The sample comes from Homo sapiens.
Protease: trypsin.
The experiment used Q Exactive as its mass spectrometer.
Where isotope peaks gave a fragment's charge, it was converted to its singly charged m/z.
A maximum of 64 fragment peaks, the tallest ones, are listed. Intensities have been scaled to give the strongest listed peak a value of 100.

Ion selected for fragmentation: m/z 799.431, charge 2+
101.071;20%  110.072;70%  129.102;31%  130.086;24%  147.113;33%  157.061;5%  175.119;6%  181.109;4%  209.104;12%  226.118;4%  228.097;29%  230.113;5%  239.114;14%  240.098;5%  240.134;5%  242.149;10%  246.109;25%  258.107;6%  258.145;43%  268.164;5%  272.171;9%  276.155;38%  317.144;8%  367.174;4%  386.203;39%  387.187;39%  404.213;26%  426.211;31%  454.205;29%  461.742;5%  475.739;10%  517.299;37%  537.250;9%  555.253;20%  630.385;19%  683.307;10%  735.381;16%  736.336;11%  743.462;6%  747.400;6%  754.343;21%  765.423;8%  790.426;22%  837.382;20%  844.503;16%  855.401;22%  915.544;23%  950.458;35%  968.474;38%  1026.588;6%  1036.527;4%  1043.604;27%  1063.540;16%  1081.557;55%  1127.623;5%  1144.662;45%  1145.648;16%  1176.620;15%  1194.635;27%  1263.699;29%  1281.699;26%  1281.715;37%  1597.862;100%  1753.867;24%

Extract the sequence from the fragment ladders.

Precursor at m/z 799.431 and 2+, hence neutral mass 1596.847 Da.

y series, reading in from the C-terminus, initial value water plus a proton (19.018):
y1 147.113: +128.095 = K
y2 276.155: +129.042 = E
y3 404.213: +128.058 = Q
y4 517.299: +113.086 = L/I
y5 630.385: +113.086 = L/I
y6 743.462: +113.077 = L/I
y7 844.503: +101.041 = T
y8 915.544: +71.041 = A
y9 1043.604: +128.060 = Q
y10 1144.662: +101.058 = T
y11 1281.715: +137.053 = H
From the last y ion to the intact peptide (MH+): 316.14 = perhaps C(+57.02) + R (order unknown)

b series, N-terminal end first, starting from the mass of a proton (1.007):
b(n) 246.109: +245.102 = perhaps M + N (order unknown)
b(n) 317.144: +71.035 = A
b(n) 454.205: +137.061 = H
b(n) 555.253: +101.048 = T
b(n) 683.307: +128.054 = Q
b(n) 754.343: +71.036 = A
b(n) 855.401: +101.058 = T
b(n) 968.474: +113.073 = L/I
b(n) 1081.557: +113.083 = L/I
b(n) 1194.635: +113.078 = L/I
Step from the last b ion to MH+ less water: 385.21 = a stretch of undetermined residues

So far the sequence reads {245.102}AHTQATLLLQEK, with masses in place of the unread parts. Each L may be isoleucine.

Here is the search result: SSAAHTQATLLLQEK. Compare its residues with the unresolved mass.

245.102 Da is SSA, whose residues add up to 245.101.
Total: 1596.847 Da calculated, 1596.847 Da from the precursor.

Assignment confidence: very high
Ions assigned: 101.071: Q immonium, 110.072: H immonium, 129.102: y1-H2O, 130.086: y1-NH3, 147.113: y1, 157.061: b2-H2O, 181.109: int. AH-CO, 209.104: int. AH, 228.097: b3-H2O, 230.113: int. TQ, 239.114: int. HT, 240.098: int. QE-H2O, 242.149: int. LQ, 246.109: b3, 258.107: int. QE, 258.145: y2-H2O, 276.155: y2, 317.144: b4, 367.174: int. HTQ, 386.203: y3-H2O, 387.187: y3-NH3, 404.213: y3, 426.211: a5, 454.205: b5, 475.739: b10-H2O^2, 517.299: y4, 537.250: b6-H2O, 555.253: b6, 630.385: y5, 683.307: b7, 736.336: b8-H2O, 743.462: y6, 747.400: y14-NH3^2, 754.343: b8, 790.426: precursor-H2O^2, 837.382: b9-H2O, 844.503: y7, 855.401: b9, 915.544: y8, 950.458: b10-H2O, 968.474: b10, 1026.588: y9-NH3, 1043.604: y9, 1063.540: b11-H2O, 1081.557: b11, 1127.623: y10-NH3, 1144.662: y10, 1176.620: b12-H2O, 1194.635: b12, 1263.699: y11-H2O, 1281.715: y11